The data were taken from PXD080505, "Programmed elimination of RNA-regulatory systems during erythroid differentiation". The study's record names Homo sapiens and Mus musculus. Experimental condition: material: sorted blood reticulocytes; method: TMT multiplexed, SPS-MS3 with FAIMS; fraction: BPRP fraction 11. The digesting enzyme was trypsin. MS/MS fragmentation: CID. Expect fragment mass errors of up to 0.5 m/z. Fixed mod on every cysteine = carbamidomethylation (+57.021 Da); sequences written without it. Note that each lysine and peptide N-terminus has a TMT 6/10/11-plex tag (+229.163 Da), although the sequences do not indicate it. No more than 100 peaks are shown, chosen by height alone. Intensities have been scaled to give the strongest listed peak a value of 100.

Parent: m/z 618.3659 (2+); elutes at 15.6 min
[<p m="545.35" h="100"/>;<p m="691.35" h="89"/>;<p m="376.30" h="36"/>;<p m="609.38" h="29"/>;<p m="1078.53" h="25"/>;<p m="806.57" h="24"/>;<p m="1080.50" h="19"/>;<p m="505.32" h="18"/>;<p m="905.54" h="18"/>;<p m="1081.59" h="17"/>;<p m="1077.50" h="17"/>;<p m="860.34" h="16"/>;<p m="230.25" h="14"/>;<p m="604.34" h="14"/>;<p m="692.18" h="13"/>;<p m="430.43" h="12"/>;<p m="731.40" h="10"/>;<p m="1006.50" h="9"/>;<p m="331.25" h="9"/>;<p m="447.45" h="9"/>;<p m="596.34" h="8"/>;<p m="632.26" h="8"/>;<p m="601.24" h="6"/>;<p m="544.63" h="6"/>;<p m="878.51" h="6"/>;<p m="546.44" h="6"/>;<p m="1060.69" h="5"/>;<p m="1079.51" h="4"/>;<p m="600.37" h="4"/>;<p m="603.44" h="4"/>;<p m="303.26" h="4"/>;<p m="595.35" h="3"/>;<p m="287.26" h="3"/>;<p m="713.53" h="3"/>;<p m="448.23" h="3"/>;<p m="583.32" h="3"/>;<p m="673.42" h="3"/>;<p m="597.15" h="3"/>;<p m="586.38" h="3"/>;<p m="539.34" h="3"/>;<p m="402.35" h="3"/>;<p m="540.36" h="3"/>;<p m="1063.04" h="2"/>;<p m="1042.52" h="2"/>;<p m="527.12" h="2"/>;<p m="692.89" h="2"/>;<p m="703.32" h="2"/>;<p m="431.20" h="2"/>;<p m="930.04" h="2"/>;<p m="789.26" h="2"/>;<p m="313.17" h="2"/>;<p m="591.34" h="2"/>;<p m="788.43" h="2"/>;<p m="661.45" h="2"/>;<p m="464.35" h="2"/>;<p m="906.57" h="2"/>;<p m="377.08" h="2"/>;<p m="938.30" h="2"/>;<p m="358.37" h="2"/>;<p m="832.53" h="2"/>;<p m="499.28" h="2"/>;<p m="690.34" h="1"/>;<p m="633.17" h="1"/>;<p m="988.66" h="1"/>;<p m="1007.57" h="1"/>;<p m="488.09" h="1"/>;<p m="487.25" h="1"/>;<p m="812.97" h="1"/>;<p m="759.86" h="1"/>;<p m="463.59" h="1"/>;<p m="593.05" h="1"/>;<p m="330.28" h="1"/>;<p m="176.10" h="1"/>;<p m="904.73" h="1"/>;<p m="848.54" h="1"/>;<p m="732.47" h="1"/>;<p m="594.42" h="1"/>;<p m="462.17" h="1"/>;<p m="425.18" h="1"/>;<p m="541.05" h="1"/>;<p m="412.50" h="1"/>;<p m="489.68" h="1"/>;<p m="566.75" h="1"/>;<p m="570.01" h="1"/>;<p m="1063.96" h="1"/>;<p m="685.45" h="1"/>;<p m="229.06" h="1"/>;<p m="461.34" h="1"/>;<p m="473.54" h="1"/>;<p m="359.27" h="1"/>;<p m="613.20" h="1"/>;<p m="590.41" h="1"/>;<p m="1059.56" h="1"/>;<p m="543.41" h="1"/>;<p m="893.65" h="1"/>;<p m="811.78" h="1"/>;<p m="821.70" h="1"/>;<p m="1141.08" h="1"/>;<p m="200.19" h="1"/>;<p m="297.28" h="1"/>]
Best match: TVDSVEK - secure
Elemental formula: C48[13C]8H96N10[15N]2O18; Calculated monoisotopic mass: 1234.7175 Da; Explained intensity: 63%; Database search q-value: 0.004; Specificity: one end was not made by the enzyme; Order taken from the database: none
Annotation: {"545.35": "b3", "691.35": "y4", "376.30": "y1", "609.38": "parent-H2O^2", "806.57": "y5", "505.32": "y2", "905.54": "y6", "860.34": "b6", "604.34": "y3", "692.18": "y4 iso1", "430.43": "b2", "731.40": "b5", "331.25": "b1", "632.26": "b4", "546.44": "b3 iso1", "303.26": "a1", "713.53": "b5-H2O", "673.42": "y4-H2O", "586.38": "y3-H2O", "402.35": "a2", "906.57": "y6 iso1", "633.17": "b4 iso1", "732.47": "b5 iso1"}